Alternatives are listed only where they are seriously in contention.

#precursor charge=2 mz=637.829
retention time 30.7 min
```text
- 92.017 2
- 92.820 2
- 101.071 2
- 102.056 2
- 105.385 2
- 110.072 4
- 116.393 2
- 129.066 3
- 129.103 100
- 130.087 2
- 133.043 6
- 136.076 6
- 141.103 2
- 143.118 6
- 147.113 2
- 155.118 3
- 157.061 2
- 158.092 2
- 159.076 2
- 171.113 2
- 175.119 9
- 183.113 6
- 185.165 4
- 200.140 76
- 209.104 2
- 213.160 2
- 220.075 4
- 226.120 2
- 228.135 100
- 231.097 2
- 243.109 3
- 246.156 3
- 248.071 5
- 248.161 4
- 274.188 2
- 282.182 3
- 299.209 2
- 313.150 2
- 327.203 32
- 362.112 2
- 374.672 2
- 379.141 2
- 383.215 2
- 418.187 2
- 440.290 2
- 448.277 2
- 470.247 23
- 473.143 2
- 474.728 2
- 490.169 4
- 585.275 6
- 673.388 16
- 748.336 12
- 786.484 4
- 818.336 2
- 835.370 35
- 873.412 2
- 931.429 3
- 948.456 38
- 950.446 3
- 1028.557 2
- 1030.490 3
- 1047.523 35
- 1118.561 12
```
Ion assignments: 175.119 is y1 | 246.156 is y2 | 383.215 is y3 | 470.247 is y4 | 585.275 is y5 | 748.336 is y6 | 374.672 is y6 2+ | 835.370 is y7 | 418.187 is y7 2+ | 948.456 is y8 | 474.728 is y8 2+ | 1047.523 is y9 | 1118.561 is y10 | 228.135 is b2 | 327.203 is b3 | 440.290 is b4 | 158.092 is y1-NH3 | 818.336 is y7-NH3 | 931.429 is y8-NH3 | 1030.490 is y9-NH3 | 129.103 is a1 | 200.140 is a2 | 299.209 is a3 | 143.118 is int. AV-CO | 171.113 is int. AV | 185.165 is int. VL-CO | 209.104 is int. HA | 213.160 is int. VL | 110.072 is imm H | 136.076 is imm Y
Candidate peptides:
1) (cam)-VAVLSYDSHAR (prob. 0.80)
Precursor neutral mass: 1273.643 Da

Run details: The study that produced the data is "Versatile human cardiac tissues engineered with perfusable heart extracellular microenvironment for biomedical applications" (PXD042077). Sample origin: Sus scrofa domesticus. Experimental condition: material: decellularized heart extracellular matrix hydrogel. The protease here was trypsin. The measurements used Q Exactive HF as the mass spectrometer and HCD for fragmentation.